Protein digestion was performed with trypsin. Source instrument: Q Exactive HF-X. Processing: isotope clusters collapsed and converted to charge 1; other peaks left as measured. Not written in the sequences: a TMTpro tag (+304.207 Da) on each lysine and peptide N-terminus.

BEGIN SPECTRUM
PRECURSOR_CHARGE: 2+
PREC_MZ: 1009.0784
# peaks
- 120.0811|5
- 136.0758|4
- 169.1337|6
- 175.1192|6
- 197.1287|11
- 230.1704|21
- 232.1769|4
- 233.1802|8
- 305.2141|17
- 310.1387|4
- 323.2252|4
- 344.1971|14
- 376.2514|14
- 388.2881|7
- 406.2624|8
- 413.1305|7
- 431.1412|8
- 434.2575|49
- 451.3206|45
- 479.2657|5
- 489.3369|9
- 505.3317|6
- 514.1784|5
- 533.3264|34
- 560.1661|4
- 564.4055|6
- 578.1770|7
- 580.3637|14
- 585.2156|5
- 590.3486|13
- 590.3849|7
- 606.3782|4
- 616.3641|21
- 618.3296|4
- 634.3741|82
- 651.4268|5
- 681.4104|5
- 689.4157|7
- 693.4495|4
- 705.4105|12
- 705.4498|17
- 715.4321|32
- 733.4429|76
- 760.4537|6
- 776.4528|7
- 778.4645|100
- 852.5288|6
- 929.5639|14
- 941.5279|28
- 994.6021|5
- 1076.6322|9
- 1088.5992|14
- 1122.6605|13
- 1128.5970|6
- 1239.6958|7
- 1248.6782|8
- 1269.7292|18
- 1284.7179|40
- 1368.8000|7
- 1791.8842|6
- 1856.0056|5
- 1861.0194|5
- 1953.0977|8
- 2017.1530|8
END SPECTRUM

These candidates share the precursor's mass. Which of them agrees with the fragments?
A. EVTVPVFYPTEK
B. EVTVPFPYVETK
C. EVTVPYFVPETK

A
Counting the matched b and y ions gives 14 for A, 7 for B and 9 for C.

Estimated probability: 99%
Ions assigned: 451.3206: y1; 580.3637: y2; 681.4104: y3; 778.4645: y4; 941.5279: y5; 1088.5992: y6; 1284.7179: y8; 434.2575: b1; 533.3264: b2; 634.3741: b3; 733.4429: b4; 929.5639: b6; 1076.6322: b7; 1239.6958: b8; 760.4537: y4-H2O; 616.3641: b3-H2O; 715.4321: b4-H2O; 406.2624: a1; 505.3317: a2; 606.3782: a3; 705.4498: a4; 2017.1530: precursor; 169.1337: int(VP-CO); 197.1287: int(VP); 344.1971: int(PVF); 120.0811: Imm-F; 136.0758: Imm-Y; 305.2141: cleaved tag